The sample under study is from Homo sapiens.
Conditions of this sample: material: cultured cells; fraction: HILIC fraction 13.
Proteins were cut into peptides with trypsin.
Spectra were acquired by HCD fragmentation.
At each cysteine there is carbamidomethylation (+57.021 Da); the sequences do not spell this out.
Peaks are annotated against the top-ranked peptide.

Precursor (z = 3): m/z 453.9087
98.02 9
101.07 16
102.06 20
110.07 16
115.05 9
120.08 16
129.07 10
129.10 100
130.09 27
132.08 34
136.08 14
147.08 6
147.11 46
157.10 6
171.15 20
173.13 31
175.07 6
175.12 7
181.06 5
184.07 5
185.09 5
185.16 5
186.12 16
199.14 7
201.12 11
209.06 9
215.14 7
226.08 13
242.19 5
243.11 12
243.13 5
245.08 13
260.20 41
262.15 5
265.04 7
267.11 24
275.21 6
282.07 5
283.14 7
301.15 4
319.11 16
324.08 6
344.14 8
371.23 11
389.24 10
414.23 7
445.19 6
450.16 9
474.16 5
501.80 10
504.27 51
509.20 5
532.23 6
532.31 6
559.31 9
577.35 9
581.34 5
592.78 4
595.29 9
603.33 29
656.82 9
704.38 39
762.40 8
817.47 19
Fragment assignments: 147.11 [y1 +K]; 260.20 [y2 +L]; 389.24 [y3 +E]; 504.27 [y4 +D]; 603.33 [y5 +V]; 704.38 [y6 +T]; 817.47 [y7 +I]; 501.80 [y9++ +GK]; 559.31 [y10++ +D]; 243.11 [b2 +NQ]; 129.10 [y1-H2O]; 130.09 [y1-NH3]; 242.19 [y2-H2O]; 371.23 [y3-H2O]; 226.08 [b2-NH3]; 301.15 [DGK internal]; 344.14 [VDE internal]; 414.23 [DGKI internal]; 445.19 [TVDE internal]; 101.07 [immonium Q]; 102.06 [immonium E]
Candidates:
1. NQDGKITVDELK: almost certain, 99%
PTMs: none; Molecular formula: C57H98N16O22; Calculated monoisotopic mass: 1358.7042 Da; Precursor error: +0.1 ppm; Intensity explained: 53%; Cleavages seen: 9 of 11; Protein match: Peptidyl-prolyl cis-trans isomerase FKBP10 (FKBP10, Q96AY3); Position in protein: 557-568; Protein's organism: Homo sapiens; Neutral mass: 1358.704 Da; Residues the ladder does not order: N1-Q2, G4-K5